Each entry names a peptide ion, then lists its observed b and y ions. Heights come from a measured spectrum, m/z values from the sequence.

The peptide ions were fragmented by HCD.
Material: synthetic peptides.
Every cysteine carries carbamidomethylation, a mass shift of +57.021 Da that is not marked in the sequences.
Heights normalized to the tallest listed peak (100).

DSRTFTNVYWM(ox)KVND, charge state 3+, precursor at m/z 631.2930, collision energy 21
mass=808.366 | abundance=100 | label=y6; mass=921.442 | abundance=85 | label=b8; mass=461.225 | abundance=80 | label=b8++; mass=822.896 | abundance=67 | label=b13++; mass=822.374 | abundance=67 | label=b7;
mass=971.429 | abundance=58 | label=y7; mass=486.218 | abundance=55 | label=y7++; mass=622.286 | abundance=35 | label=y5; mass=404.687 | abundance=35 | label=y6++; mass=248.088 | abundance=33 | label=y2;
mass=411.691 | abundance=26 | label=b7++; mass=542.757 | abundance=23 | label=b9++; mass=1084.506 | abundance=22 | label=b9; mass=879.917 | abundance=20 | label=b14++; mass=475.251 | abundance=13 | label=y4;
mass=134.045 | abundance=11 | label=y1; mass=635.796 | abundance=10 | label=b10++; mass=535.752 | abundance=8 | label=y8++; mass=708.331 | abundance=7 | label=b6; mass=709.314 | abundance=7 | label=b11++;
mass=773.361 | abundance=6 | label=b12++; mass=607.283 | abundance=4 | label=b5; mass=1070.498 | abundance=3 | label=y8; mass=592.774 | abundance=2 | label=y9++; mass=354.669 | abundance=2 | label=b6++;
mass=347.156 | abundance=2 | label=y3; mass=1270.585 | abundance=1 | label=b10; mass=359.167 | abundance=1 | label=b3; mass=311.647 | abundance=1 | label=y5++; mass=460.215 | abundance=1 | label=b4

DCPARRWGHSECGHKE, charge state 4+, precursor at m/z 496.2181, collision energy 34
mass=148.060 | abundance=100 | label=y1; mass=568.762 | abundance=86 | label=b9++; mass=492.204 | abundance=66 | label=y8++; mass=612.271 | abundance=52 | label=b15+++; mass=612.278 | abundance=52 | label=b10++;
mass=276.155 | abundance=51 | label=y2; mass=630.266 | abundance=37 | label=y5; mass=569.602 | abundance=30 | label=y14+++; mass=423.674 | abundance=28 | label=y7++; mass=785.325 | abundance=27 | label=b13++;
mass=451.535 | abundance=25 | label=b11+++; mass=470.236 | abundance=21 | label=y4; mass=676.799 | abundance=21 | label=b11++; mass=379.510 | abundance=20 | label=b9+++; mass=276.065 | abundance=18 | label=b2;
mass=315.637 | abundance=17 | label=y5++; mass=408.521 | abundance=14 | label=b10+++; mass=413.214 | abundance=13 | label=y3; mass=500.233 | abundance=9 | label=b8++; mass=378.682 | abundance=6 | label=b6++;
mass=759.309 | abundance=5 | label=y6; mass=504.879 | abundance=4 | label=b12+++; mass=846.341 | abundance=4 | label=y7; mass=207.111 | abundance=3 | label=y3++; mass=853.855 | abundance=3 | label=b14++

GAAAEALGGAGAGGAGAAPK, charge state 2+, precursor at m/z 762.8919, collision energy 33
mass=941.480 | abundance=100 | label=y13; mass=1054.564 | abundance=43 | label=y14; mass=271.140 | abundance=38 | label=b4; mass=884.458 | abundance=35 | label=y12; mass=756.400 | abundance=34 | label=y10;
mass=244.166 | abundance=33 | label=y2; mass=200.103 | abundance=32 | label=b3; mass=471.220 | abundance=29 | label=b6; mass=628.341 | abundance=20 | label=y8; mass=400.183 | abundance=15 | label=b5;
mass=315.203 | abundance=12 | label=y3; mass=827.437 | abundance=11 | label=y11; mass=1254.644 | abundance=11 | label=y16; mass=443.261 | abundance=11 | label=y5; mass=584.304 | abundance=9 | label=b7;
mass=699.378 | abundance=9 | label=y9; mass=571.320 | abundance=7 | label=y7; mass=641.325 | abundance=7 | label=b8; mass=147.113 | abundance=6 | label=y1; mass=129.066 | abundance=5 | label=b2;
mass=386.240 | abundance=4 | label=y4; mass=514.298 | abundance=4 | label=y6; mass=769.384 | abundance=3 | label=b10; mass=1281.618 | abundance=2 | label=b18; mass=1011.485 | abundance=2 | label=b14;
mass=826.405 | abundance=2 | label=b11

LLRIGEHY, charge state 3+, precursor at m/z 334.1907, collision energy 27
mass=444.240 | abundance=100 | label=y7++; mass=387.698 | abundance=14 | label=y6++; mass=319.140 | abundance=8 | label=y2; mass=182.081 | abundance=8 | label=y1; mass=682.425 | abundance=3 | label=b6;
mass=505.204 | abundance=3 | label=y4; mass=618.288 | abundance=3 | label=y5; mass=383.277 | abundance=2 | label=b3; mass=192.142 | abundance=1 | label=b3++; mass=410.245 | abundance=1 | label=b7++;
mass=448.183 | abundance=1 | label=y3; mass=227.175 | abundance=1 | label=b2; mass=774.389 | abundance=1 | label=y6